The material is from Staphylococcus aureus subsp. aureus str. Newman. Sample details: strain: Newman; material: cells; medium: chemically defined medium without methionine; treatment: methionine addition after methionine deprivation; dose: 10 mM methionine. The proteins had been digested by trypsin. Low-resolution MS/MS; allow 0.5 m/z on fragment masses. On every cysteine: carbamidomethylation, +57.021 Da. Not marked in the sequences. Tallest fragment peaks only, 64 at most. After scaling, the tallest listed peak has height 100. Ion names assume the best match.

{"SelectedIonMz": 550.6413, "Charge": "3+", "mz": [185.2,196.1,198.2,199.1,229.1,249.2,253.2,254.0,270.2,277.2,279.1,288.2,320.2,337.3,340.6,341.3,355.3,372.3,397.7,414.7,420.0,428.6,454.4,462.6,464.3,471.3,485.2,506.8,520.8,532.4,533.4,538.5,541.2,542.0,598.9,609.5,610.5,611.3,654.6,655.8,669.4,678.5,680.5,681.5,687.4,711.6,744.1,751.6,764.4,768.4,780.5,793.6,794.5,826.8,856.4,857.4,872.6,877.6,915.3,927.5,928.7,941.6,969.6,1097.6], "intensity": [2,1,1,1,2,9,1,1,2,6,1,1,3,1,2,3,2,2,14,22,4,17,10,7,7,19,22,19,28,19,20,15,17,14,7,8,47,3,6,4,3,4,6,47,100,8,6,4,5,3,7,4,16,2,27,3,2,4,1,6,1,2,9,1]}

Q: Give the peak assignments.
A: y3+ +TVK(+8.01) 355.3, y4+ +V 454.4, y6+ +GV 610.5, y7+ +A 681.5, y7++ 341.3, y8+ +L 794.5, y8++ 397.7, y14++ 687.4, y15++ +I 744.1, b2+ +YI 277.2, b8+ 856.4, b8++ 428.6, b9+ +L 969.6, b9++ 485.2, b10++ +A 520.8, b11+ +G 1097.6, b12++ +V 598.9, y14-H2O++ 678.5, a2+ 249.2, y6+ isotope 611.3, b8+ isotope 857.4

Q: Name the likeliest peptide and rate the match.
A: YIGGHNDVLAGVVTVK(+8.01)
Estimated probability: 99%

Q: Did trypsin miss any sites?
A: No, none.